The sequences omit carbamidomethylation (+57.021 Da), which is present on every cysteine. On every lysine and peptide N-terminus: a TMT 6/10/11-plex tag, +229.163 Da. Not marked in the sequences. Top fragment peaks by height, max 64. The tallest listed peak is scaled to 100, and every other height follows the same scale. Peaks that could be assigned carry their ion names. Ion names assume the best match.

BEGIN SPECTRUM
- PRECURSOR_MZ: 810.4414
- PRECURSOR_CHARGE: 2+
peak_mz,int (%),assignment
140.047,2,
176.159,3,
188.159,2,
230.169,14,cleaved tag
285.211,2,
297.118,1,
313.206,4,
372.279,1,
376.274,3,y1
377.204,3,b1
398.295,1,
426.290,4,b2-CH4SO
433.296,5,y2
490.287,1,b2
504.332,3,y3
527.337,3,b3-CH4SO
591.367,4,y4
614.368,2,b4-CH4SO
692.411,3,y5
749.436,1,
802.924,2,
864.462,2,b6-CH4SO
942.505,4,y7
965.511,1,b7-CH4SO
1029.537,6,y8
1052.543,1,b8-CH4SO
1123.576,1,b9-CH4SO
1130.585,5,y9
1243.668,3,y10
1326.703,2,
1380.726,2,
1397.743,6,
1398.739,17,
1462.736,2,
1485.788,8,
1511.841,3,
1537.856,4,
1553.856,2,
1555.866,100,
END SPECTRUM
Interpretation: M(+15.99)LTSYSTSAGK 0.99
Modifications: oxidation on M1 | Calculated monoisotopic mass: 1618.8642 Da | Matched intensity: 29% | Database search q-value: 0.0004 | Taxon: Nematostella vectensis | Precursor neutral mass: 1618.868 Da

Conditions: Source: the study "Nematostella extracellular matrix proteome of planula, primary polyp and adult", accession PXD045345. The sample originates from Nematostella vectensis. Recorded for this sample: material: decellularized mesoglea (extracellular matrix). Protein cleavage by trypsin. Instrument = Q Exactive.